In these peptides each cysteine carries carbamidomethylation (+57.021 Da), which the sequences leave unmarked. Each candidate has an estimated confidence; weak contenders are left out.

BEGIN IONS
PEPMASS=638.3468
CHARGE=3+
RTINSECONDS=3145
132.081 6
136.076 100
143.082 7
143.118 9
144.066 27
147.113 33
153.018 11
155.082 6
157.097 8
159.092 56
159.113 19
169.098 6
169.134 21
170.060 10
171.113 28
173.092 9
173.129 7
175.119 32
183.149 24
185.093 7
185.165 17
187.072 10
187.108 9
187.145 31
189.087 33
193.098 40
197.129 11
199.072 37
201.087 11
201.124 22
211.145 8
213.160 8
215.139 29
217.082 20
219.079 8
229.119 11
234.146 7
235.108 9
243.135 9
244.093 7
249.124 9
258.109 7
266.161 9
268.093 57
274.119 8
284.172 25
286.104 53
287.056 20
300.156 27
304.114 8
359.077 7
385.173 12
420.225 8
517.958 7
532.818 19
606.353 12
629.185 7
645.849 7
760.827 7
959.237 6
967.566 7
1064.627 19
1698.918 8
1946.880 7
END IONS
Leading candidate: DTSVIGEFPLCLALLHK
Certainty: 0.90
Formula: C87H141N21O25S | Precursor error: +3.0 ppm | Cleavages seen: 6 of 16 | Stretches of unproven order: D1-T2, V4-E7, P9-L15
Annotation: y1 = 147.113, a2 = 189.087, b2-H2O = 199.072, b2 = 217.082, y2-H2O = 266.161, y2 = 284.172, b3-H2O = 286.104, internal-IGE = 300.156, b3 = 304.114, b4-H2O = 385.173, y9++ = 532.818, y10++ = 606.353, y9 = 1064.627

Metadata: The sample was taken from Vibrio anguillarum. The proteins underwent trypsin digestion. Spectra were acquired by HCD fragmentation; the instrument was Q Exactive.